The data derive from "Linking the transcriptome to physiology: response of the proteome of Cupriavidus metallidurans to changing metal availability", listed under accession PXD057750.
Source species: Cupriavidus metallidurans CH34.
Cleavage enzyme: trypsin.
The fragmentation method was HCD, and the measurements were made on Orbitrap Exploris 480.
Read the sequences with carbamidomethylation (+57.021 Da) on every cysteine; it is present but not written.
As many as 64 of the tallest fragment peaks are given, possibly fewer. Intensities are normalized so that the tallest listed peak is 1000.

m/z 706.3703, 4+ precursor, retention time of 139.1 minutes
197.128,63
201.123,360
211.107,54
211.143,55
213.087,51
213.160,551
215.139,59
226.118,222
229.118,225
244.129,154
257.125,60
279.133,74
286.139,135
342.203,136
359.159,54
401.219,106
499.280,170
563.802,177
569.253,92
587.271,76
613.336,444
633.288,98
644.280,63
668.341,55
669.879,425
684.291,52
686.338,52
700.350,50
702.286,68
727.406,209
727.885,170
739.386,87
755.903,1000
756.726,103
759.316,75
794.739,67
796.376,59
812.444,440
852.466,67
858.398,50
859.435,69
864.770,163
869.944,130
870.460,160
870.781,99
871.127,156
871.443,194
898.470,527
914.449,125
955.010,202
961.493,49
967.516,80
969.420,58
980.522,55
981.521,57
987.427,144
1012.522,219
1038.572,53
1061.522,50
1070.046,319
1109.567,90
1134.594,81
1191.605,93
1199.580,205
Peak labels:
mz,ion
401.22,y(3)
499.28,y(8)^2
563.80,y(9)^2
613.34,y(10)^2
669.88,y(11)^2
755.90,y(13)^2
812.44,y(14)^2
898.47,y(16)^2
955.01,y(17)^2
1012.52,y(18)^2
1070.05,y(19)^2
1191.61,y(21)^2
794.74,y(21)^3
870.78,y(23)^3
213.16,b(2)
342.20,b(3)
914.45,b(8)
1199.58,b(11)
668.34,y(5)-NH3
739.39,y(6)-NH3
852.47,y(7)-NH3
980.52,y(8)-NH3
1109.57,y(9)-NH3
1061.52,y(19)-NH3^2
201.12,VE-CO internal
211.11,VE-H2O internal
229.12,VE internal
244.13,DK internal
286.14,DLG internal
359.16,DKD internal
981.52,y(8)-NH3 iso1
Proposed sequence: LVEVDKDDLGDLGDIVEQLAQRPER
Assignment confidence: 0.99
Explained intensity: 68% | Bond coverage: 14 of 24 | Observed mass: 2821.452 Da